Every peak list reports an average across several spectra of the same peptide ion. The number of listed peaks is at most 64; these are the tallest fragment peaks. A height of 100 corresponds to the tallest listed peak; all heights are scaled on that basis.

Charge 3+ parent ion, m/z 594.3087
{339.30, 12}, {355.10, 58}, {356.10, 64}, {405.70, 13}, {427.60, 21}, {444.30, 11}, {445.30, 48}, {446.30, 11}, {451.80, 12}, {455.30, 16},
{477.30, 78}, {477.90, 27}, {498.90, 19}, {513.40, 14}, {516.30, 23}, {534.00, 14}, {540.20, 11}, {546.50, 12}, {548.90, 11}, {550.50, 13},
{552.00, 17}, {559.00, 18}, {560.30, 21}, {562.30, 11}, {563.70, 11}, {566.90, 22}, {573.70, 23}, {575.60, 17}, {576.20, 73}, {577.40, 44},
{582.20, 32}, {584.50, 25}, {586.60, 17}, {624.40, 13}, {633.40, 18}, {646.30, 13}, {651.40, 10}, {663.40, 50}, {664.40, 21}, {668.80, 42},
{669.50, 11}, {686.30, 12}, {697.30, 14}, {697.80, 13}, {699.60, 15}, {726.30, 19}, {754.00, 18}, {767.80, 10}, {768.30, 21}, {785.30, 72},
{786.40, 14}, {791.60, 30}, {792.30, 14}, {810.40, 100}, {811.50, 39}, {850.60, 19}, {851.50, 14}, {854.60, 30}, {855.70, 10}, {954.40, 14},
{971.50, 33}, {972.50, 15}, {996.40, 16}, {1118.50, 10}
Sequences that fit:
  AQEDELVSVFFAGLQK: secure
Modified residues: none | Intensity explained: 46% | Protein match: Tuberous sclerosis 2 protein homolog (tsc2, Q9UUG9) | Protein positions: 785-800 | Residues whose order the peaks leave open: A1-Q2, E3-D4, E5-L6, Q15-K16
Ions assigned:
{339.30, 12} = none, {355.10, 58} = none, {356.10, 64} = none, {405.70, 13} = y7^2+, {427.60, 21} = none, {444.30, 11} = b4, {445.30, 48} = y4, {446.30, 11} = y4 isotope, {451.80, 12} = none, {455.30, 16} = y8^2+,
{477.30, 78} = b9-H2O^2+, {477.90, 27} = none, {498.90, 19} = y9^2+, {513.40, 14} = none, {516.30, 23} = y5, {534.00, 14} = none, {540.20, 11} = none, {546.50, 12} = none, {548.90, 11} = none, {550.50, 13} = none,
{552.00, 17} = none, {559.00, 18} = none, {560.30, 21} = none, {562.30, 11} = none, {563.70, 11} = none, {566.90, 22} = none, {573.70, 23} = none, {575.60, 17} = none, {576.20, 73} = none, {577.40, 44} = none,
{582.20, 32} = none, {584.50, 25} = none, {586.60, 17} = none, {624.40, 13} = none, {633.40, 18} = b11^2+, {646.30, 13} = none, {651.40, 10} = none, {663.40, 50} = y6, {664.40, 21} = y6 isotope, {668.80, 42} = b12^2+,
{669.50, 11} = y12^2+, {686.30, 12} = b6, {697.30, 14} = b13^2+, {697.80, 13} = none, {699.60, 15} = none, {726.30, 19} = none, {754.00, 18} = b14^2+, {767.80, 10} = none, {768.30, 21} = none, {785.30, 72} = b7,
{786.40, 14} = b7 isotope, {791.60, 30} = y14^2+, {792.30, 14} = none, {810.40, 100} = y7, {811.50, 39} = y7 isotope, {850.60, 19} = none, {851.50, 14} = none, {854.60, 30} = none, {855.70, 10} = none, {954.40, 14} = none,
{971.50, 33} = b9, {972.50, 15} = b9 isotope, {996.40, 16} = none, {1118.50, 10} = b10

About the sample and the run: Organism: Schizosaccharomyces pombe. Fragmentation | CID. Low-resolution MS/MS; allow 0.5 m/z on fragment masses.